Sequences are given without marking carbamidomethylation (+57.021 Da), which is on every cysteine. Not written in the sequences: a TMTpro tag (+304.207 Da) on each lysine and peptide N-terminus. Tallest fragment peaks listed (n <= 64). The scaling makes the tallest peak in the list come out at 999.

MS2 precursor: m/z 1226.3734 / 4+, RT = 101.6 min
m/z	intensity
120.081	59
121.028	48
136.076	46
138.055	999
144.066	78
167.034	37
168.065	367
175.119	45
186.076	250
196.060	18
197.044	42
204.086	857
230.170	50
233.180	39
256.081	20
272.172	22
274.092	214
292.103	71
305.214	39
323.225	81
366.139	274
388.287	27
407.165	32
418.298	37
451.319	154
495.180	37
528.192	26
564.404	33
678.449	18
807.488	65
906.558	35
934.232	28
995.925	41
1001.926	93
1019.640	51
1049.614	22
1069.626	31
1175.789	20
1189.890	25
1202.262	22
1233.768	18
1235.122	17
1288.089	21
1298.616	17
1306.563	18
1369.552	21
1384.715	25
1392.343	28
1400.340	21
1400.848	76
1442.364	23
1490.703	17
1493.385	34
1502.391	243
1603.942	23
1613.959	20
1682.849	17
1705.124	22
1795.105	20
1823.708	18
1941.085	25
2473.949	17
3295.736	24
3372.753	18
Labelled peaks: 451.319 [y1], 564.404 [y2], 807.488 [y4], 906.558 [y5], 1019.640 [y6], 1233.768 [y8], 418.298 [b1], 678.449 [b3], 138.055 [ox HexNAc fragment], 144.066 [ox HexNAc fragment], 168.065 [ox HexNAc-2H2O], 186.076 [ox HexNAc-H2O], 204.086 [ox HexNAc], 366.139 [ox HexHexNAc], 528.192 [ox Hex2HexNAc], 934.232 [Y0(3+)], 1001.926 [Y1(3+)], 1069.626 [Y2(3+)], 1400.848 [Y0(2+)], 1502.391 [Y1(2+)], 1603.942 [Y2(2+)], 120.081 [immonium F], 305.214 [tag ion]
Top candidate: IFLKEVNDTLLVNELK with an N-glycan of about 2102 Da, composition not settled
Conf.: 0.90
Measured neutral mass: 4901.464 Da

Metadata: Species of origin: Homo sapiens. The protease used was trypsin. Data were collected with HCD fragmentation on Orbitrap Exploris 480.